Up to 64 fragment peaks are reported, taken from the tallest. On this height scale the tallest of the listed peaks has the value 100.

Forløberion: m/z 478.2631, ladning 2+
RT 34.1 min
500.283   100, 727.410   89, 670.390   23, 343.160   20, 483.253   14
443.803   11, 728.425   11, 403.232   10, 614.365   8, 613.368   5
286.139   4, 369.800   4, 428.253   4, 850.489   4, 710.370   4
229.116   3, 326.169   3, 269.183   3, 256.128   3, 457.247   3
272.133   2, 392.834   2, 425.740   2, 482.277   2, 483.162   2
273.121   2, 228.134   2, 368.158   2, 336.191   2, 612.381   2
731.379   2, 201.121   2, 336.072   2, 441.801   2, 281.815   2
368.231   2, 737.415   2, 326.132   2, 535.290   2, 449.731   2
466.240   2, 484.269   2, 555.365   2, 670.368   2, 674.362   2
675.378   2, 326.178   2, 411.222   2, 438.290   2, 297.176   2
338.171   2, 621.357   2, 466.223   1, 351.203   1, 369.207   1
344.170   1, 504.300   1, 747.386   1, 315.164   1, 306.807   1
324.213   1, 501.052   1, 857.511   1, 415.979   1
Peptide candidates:
#1 DLGGIPLDR: 0.99
Modified residues: none
Formula: C41H70N12O14
Calculated monoisotopic mass: 954.5134 Da
Bond coverage: 5 of 8
Taxon: Caulobacter vibrioides
Peak annotations:
* 500.283 = y4
* 727.410 = y7
* 670.390 = y6
* 343.160 = b4
* 483.253 = y4-NH3
* 403.232 = y3
* 613.368 = y5
* 286.139 = b3
* 710.370 = y7-NH3
* 229.116 = b2
* 326.169 = internal-PLD
* 272.133 = y2-H2O
* 482.277 = y4-H2O
* 273.121 = y2-NH3
* 228.134 = internal-LGG
* 201.121 = a2
* 535.290 = b6-H2O
* 315.164 = a4

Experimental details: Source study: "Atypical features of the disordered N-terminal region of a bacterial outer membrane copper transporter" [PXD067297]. Sample: Caulobacter vibrioides NA1000. Experimental condition: strain: NA1000; medium: PYE. The digesting enzyme was trypsin. Data acquired on timsTOF Pro.